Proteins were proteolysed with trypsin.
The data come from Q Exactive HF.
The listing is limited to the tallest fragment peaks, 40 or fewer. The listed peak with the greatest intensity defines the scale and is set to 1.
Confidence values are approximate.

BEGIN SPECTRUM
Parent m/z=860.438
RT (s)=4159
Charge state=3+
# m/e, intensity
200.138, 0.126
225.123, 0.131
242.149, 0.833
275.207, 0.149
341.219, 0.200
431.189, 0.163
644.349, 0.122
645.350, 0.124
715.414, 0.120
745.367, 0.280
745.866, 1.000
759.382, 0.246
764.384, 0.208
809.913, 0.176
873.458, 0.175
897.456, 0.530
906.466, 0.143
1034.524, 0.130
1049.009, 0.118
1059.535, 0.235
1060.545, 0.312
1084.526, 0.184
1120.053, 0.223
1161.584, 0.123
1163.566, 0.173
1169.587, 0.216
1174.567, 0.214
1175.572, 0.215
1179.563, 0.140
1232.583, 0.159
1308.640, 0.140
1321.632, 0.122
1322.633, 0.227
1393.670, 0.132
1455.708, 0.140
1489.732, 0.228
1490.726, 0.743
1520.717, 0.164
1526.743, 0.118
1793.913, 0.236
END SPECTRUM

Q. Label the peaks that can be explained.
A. 275.207 y_2 +KK; 1161.584 y_9; 1308.640 y_10 +F; 1455.708 y_11 +F; 1526.743 y_12 +A; 1793.913 y_15 +PGL; 897.456 y_15(2+); 1049.009 y_18(2+) +SSE; 1084.526 y_19(2+) +A; 1120.053 y_20(2+) +A; 1169.587 y_21(2+) +V; 242.149 b_2 +LQ; 341.219 b_3 +V; 225.123 b_2-NH3

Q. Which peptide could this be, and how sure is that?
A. LQVAASSEPGLAFFTSYKEYDKK - 99%

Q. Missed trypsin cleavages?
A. 2 found, after K18 and K22.

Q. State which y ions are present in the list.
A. y2, y9, y10, y11, y12, y15, y18, y19, y20 and y21.